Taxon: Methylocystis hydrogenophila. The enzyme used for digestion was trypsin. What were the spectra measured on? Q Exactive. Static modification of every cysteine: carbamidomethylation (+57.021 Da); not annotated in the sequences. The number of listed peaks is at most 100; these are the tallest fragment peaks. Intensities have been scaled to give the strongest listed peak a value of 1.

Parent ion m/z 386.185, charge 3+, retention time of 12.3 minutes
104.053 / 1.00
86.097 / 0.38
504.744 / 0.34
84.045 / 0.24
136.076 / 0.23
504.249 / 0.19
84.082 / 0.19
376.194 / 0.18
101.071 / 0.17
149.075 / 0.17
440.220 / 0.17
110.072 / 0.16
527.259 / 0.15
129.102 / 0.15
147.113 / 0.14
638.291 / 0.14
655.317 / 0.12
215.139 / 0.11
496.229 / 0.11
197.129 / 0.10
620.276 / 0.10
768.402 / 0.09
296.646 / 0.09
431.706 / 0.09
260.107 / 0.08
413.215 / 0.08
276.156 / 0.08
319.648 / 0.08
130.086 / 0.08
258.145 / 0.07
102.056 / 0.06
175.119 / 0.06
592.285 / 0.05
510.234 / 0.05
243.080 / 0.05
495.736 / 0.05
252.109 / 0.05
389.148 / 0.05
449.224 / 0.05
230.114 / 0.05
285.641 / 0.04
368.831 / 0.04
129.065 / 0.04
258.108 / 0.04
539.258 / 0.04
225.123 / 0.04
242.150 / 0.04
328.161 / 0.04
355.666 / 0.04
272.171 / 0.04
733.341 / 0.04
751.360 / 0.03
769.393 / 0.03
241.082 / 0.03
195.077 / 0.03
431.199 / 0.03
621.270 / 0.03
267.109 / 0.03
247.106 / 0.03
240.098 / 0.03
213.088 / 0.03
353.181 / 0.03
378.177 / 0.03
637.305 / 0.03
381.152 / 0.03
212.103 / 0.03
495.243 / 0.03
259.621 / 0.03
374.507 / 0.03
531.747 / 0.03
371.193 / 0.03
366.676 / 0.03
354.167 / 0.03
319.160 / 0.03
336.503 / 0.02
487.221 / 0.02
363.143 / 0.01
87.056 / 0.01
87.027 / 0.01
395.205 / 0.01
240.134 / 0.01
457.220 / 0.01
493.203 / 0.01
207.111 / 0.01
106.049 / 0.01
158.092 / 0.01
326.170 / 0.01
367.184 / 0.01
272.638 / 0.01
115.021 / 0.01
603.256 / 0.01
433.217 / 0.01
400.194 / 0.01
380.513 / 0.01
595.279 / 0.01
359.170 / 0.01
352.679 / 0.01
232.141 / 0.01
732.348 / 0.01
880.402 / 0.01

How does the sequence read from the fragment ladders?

Precursor m/z 386.185 at 3+ works out to 1155.533 Da neutral mass.

y series, read from the C-terminus, starting from water plus a proton (19.018):
y1 147.113: +128.095 = K
y2 276.156: +129.043 = E
y3 413.215: +137.059 = H
y4 527.259: +114.044 = N
y5 655.317: +128.058 = Q
y6 768.402: +113.085 = L/I
Subtract the last y ion from the whole peptide (MH+): 388.14 = an unassigned stretch

b series, N-terminal end first, starting from the mass of a proton (1.007):
b2 260.107: +259.100 = a gap, perhaps C(+57.02) + V, or M + Q
b3 389.148: +129.041 = E

Reading, N- to C-terminus: <gap 259.100>ELQNHEK (unresolved stretches are given as masses). Read L as L or I.

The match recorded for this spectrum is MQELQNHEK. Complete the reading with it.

259.100: MQ, 259.099 by calculation
Its calculated mass is 1155.534 Da, and the precursor gives 1155.533.

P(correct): 0.99
Marked peaks: 84.045 [Imm-E-H2O], 84.082 [Imm-K-NH3], 86.097 [Imm-L/I], 87.056 [Imm-N], 101.071 [Imm-Q], 102.056 [Imm-E], 104.053 [Imm-M], 110.072 [Imm-H], 129.102 [y1-H2O], 130.086 [y1-NH3], 147.113 [y1], 207.111 [y3^2+], 230.114 [int QE-CO], 240.098 [int QE-H2O], 242.150 [int LQ], 243.080 [b2-NH3], 252.109 [int NH], 258.108 [int QE], 258.145 [y2-H2O], 260.107 [b2], 267.109 [int HE], 276.156 [y2], 319.160 [y5-H2O^2+], 319.648 [y5-NH3^2+], 328.161 [y5^2+], 353.181 [int QEL-H2O], 363.143 [int NHE-H2O], 371.193 [int QEL], 376.194 [y6-NH3^2+], 380.513 [precursor-NH3^3+], 381.152 [int NHE], 389.148 [b3], 395.205 [y3-H2O], 413.215 [y3], 440.220 [y7-H2O^2+], 449.224 [y7^2+], 504.249 [y8-H2O^2+], 504.744 [y8-NH3^2+], 510.234 [y4-NH3], 527.259 [y4], 637.305 [y5-H2O], 638.291 [y5-NH3], 655.317 [y5], 768.402 [y6]